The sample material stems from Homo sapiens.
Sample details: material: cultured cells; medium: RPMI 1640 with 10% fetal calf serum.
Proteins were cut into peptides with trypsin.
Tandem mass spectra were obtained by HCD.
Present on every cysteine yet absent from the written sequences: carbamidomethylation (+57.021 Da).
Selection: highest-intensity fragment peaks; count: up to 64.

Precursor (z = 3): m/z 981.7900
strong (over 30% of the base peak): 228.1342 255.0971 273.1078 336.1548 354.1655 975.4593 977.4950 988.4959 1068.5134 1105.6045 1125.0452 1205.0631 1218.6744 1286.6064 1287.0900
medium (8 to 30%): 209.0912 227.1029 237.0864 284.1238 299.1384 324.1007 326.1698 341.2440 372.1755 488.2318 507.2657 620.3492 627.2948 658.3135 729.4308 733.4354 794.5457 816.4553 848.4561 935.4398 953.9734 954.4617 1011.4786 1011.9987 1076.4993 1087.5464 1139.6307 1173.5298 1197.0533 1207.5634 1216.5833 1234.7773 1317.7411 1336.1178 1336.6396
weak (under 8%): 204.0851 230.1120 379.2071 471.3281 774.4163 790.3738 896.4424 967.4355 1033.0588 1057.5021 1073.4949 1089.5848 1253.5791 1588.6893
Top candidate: [Acetyl]-ETVYCLNDDDETEVLKEDIIQGFR - 0.99
Chemical formula: C126H195N31O48S
Precursor error: -0.3 ppm
Intensity explained: 54%
Bond coverage: 18 of 23
Neutral mass: 2942.348 Da
Labelled peaks: {"228.1342": "LN internal", "255.0971": "b(2)-H2O", "273.1078": "b(2)", "324.1007": "YC internal", "354.1655": "b(3)-H2O", "372.1755": "b(3)", "379.2071": "y(3)", "507.2657": "y(4)", "620.3492": "y(5)", "733.4354": "y(6)", "774.4163": "y(13)++", "848.4561": "y(7)", "896.4424": "y(15)++", "953.9734": "y(16)++", "977.4950": "y(8)", "1011.4786": "y(17)++", "1068.5134": "y(18)++", "1105.6045": "y(9)", "1125.0452": "y(19)++", "1205.0631": "y(20)++", "1218.6744": "y(10)", "1286.6064": "y(21)++", "1317.7411": "y(11)", "1336.1178": "y(22)++"}